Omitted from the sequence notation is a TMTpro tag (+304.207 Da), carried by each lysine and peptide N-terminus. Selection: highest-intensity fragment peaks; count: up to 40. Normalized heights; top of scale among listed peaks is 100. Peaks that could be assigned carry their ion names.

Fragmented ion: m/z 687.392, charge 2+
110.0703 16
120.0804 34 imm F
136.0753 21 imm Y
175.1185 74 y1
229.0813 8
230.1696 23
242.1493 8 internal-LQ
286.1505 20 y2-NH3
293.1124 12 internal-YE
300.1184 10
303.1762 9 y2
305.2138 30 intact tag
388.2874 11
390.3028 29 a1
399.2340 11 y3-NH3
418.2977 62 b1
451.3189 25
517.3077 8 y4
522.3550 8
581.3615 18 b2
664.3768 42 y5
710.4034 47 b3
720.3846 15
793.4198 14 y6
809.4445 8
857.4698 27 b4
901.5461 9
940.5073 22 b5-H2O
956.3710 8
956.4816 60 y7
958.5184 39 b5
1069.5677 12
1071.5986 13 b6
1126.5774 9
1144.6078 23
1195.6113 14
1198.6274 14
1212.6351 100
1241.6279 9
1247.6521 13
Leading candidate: IYEFTLQR
Assignment confidence: firm, 99%
Close rivals: nothing close
Elemental formula: C58[13C]7H101N13[15N]2O17; Backbone bonds with an ion: 7 of 7; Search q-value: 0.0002; Protein: Unconventional myosin-Ib (Myo1b, P46735); Position in protein: 840-847; Observed mass: 1372.769 Da; Order not shown by the fragments: none

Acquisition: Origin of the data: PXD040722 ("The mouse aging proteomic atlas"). The sample was obtained from Mus musculus. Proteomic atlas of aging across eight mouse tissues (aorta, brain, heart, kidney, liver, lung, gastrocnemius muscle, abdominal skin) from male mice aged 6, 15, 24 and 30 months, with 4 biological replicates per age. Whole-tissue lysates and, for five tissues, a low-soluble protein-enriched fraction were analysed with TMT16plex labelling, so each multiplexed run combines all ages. Sample details: strain: C57BL/6J; genotype: wild type; mixed in run: ages 6, 15, 24 and 30 months. The peptides result from digestion with trypsin. MS used: Orbitrap Fusion Lumos.